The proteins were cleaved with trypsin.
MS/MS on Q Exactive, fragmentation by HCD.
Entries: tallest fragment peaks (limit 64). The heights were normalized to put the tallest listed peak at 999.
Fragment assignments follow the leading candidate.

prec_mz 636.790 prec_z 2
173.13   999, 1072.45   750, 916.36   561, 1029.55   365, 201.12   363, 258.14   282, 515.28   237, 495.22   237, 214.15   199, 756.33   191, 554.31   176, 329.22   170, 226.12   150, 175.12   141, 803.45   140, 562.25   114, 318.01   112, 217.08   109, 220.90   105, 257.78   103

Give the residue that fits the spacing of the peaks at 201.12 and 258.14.
Difference 57.02, in line with glycine (G) (residue mass 57.02).

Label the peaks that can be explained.
495.22 y(4), 756.33 y(6) +NF, 916.36 y(7) +C[+57.0215], 1072.45 y(9) +GV, 201.12 b(2) +SI, 258.14 b(3) +G, 173.13 a(2)

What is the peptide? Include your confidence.
SIGVC[+57.0215]NFSC[+57.0215]TK
Reliability: 0.99

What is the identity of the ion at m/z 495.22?
m/z 495.22, ion y(4), the last 4 residues (SCTK), charge 1+.

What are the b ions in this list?
b2 and b3.

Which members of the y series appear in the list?
y4, y6, y7 and y9.